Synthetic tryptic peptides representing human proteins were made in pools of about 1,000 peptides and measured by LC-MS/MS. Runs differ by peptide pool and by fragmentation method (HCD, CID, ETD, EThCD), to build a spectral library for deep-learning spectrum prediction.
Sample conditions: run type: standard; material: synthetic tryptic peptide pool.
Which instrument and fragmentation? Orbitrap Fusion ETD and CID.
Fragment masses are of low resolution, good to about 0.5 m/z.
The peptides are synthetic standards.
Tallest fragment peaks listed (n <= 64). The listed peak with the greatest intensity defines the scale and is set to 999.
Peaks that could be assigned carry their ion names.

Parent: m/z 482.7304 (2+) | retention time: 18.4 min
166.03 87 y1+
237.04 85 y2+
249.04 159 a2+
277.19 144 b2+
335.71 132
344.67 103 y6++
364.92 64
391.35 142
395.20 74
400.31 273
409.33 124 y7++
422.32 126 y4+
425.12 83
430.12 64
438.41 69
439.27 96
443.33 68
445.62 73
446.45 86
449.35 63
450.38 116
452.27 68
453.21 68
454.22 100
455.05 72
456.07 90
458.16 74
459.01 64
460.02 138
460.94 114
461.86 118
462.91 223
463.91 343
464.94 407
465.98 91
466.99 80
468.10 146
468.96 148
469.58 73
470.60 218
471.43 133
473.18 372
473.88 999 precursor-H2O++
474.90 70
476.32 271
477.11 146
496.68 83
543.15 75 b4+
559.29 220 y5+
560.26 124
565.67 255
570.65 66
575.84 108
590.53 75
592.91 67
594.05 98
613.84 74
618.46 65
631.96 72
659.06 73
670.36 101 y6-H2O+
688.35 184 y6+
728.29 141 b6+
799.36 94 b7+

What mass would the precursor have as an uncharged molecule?
963.446 Da, i.e. (m/z − 1.00728) × 2.

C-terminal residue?
F, that is, phenylalanine.

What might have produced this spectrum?
FEEHGKAF
Assignment confidence: 0.99

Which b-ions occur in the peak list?
b2, b4, b6 and b7.

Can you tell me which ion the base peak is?
The signal at m/z 473.88 corresponds to precursor-H2O++, namely the whole peptide after loss of water.

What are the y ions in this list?
y1, y2, y4, y5, y6 and y7.

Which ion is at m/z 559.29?
m/z 559.29 = y5+; the last 5 residues (HGKAF), charge 1+.